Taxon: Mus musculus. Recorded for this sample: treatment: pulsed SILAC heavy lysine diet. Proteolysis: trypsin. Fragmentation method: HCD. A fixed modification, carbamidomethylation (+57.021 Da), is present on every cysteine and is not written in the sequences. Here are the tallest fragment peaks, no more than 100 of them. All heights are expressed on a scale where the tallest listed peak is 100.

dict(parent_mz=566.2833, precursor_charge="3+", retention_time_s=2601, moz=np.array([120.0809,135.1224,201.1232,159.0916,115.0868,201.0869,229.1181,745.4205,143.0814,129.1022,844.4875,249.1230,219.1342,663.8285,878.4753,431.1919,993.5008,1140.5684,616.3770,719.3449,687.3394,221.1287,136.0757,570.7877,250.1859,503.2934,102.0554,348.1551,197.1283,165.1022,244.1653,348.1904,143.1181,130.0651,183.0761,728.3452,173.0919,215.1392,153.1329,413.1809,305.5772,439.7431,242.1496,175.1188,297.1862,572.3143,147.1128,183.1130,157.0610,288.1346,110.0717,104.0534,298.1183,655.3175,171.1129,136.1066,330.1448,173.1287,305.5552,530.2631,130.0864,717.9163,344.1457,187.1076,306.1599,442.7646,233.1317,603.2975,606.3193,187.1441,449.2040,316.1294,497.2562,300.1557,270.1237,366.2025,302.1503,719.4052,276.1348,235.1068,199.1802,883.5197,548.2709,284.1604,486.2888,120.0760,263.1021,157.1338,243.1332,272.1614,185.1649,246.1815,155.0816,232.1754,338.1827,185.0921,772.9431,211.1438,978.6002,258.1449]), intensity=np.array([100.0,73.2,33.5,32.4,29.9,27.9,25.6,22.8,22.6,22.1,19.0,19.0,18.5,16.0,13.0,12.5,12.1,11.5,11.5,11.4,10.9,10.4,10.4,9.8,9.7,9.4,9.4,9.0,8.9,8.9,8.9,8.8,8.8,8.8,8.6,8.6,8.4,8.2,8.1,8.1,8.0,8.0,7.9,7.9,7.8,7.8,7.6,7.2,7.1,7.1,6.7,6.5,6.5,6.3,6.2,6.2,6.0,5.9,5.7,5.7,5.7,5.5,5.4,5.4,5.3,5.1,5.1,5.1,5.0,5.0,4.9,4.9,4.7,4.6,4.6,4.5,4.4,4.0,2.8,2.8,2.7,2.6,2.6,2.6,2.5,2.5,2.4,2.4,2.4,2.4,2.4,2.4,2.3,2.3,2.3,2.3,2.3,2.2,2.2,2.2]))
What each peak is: y1 = 153.1329; y3 = 297.1862; y5 = 572.3143; y6 = 687.3394; y8 = 878.4753; y8^2 = 439.7431; y9 = 993.5008; y9^2 = 497.2562; y10 = 1140.5684; y10^2 = 570.7877; y11^2 = 663.8285; y12^2 = 728.3452; b2 = 143.0814; b3 = 242.1496; y1-H2O = 135.1224; y1-NH3 = 136.1066; y11-NH3^2 = 655.3175; y12-H2O^2 = 719.3449; a2 = 115.0868; int AVE = 300.1557; immonium E = 102.0554; immonium F = 120.0809; immonium W = 159.0916
ID: AAVEWFDGK[Label:13C(6)]DFQGSK[Label:13C(6)]
Assignment confidence: almost certain, 99%
Molecular formula: C65[13C]12H109N19O24; Theoretical neutral mass: 1695.8295 Da; Explained intensity: 42%; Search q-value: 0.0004; Order not shown by the fragments: G8-K9, F11-Q12, G13-S14